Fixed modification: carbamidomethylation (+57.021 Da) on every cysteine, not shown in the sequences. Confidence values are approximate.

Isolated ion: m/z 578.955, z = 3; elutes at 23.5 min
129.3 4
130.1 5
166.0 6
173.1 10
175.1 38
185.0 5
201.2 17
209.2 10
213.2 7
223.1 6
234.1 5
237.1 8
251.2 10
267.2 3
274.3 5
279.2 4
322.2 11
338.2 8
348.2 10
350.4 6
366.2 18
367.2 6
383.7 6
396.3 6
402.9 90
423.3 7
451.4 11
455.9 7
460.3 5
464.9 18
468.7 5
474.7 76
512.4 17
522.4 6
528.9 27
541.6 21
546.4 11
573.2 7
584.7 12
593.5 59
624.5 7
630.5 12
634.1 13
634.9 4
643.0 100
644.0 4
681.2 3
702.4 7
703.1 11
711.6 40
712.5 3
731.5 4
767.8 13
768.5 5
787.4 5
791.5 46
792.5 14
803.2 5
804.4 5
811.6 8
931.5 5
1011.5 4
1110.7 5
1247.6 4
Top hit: LSLHVEHDAGERTDR [firm, 99%]
Calculated monoisotopic mass: 1733.8445 Da
Explained intensity: 65%
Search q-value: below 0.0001
Protein: Linear gramicidin synthetase subunit D (mps2, Q3L891)
Residues: 2093-2107
Organism: Mycolicibacterium smegmatis
Neutral mass: 1733.843 Da
Assigned peaks: 173.1 -> a2, 175.1 -> y1, 201.2 -> b2, 274.3 -> y4++, 402.9 -> y7++, 451.4 -> b4, 460.3 -> y8++, 474.7 -> y12+++, 512.4 -> y13+++, 528.9 -> y9++, 541.6 -> y14+++, 573.2 -> parent-H2O+++, 584.7 -> y10-H2O++ or y10-NH3++, 593.5 -> y10++, 634.1 -> y11-H2O++, 643.0 -> y11++, 702.4 -> y12-H2O++, 711.6 -> y12++, 767.8 -> y13++, 787.4 -> y7-NH3, 804.4 -> y7, 811.6 -> y14++, 931.5 -> b8

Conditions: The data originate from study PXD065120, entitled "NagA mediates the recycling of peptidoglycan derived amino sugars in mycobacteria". Species: Mycolicibacterium smegmatis. Sample details: material: whole cells; medium: Middlebrook 7H9; time: mid-exponential phase (OD600 0.8); genotype: wild type. The digestion used trypsin. MS instrument: Orbitrap Fusion. Expect fragment mass errors of up to 0.5 m/z.